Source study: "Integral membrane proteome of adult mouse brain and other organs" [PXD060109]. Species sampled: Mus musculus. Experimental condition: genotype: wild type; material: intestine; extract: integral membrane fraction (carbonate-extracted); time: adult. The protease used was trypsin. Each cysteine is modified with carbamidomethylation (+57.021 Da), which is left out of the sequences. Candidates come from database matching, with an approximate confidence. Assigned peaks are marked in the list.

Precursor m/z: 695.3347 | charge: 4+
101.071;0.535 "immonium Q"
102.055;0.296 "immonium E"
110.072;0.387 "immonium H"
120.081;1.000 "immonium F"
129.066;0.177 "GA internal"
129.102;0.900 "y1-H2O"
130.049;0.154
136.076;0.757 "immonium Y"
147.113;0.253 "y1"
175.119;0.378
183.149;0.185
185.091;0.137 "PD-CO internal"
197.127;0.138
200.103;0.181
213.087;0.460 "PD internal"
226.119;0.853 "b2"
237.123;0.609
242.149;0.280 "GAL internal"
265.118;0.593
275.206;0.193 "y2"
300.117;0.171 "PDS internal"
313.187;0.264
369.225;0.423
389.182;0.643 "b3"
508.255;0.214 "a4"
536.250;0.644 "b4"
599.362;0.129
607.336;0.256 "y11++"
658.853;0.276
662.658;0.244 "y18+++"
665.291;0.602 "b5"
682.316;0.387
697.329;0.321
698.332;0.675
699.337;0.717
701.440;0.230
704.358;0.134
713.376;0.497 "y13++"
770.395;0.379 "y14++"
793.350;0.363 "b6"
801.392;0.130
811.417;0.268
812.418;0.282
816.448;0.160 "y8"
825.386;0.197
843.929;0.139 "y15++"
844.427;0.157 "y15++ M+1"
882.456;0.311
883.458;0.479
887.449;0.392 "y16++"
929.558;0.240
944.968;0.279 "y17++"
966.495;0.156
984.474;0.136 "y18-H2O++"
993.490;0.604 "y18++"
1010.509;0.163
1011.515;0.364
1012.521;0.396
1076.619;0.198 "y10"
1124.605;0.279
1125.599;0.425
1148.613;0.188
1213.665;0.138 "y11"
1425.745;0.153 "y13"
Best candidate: PQYFEQPDSFNPDHFLDANGALKK (almost certain, 99%)
Modifications: none
Precursor mass error: +0.4 ppm
Share of listed intensity explained: 57%
Neutral mass: 2777.310 Da
Order taken from the database: P1-Q2, P12-D13, F15-L16, D17-L22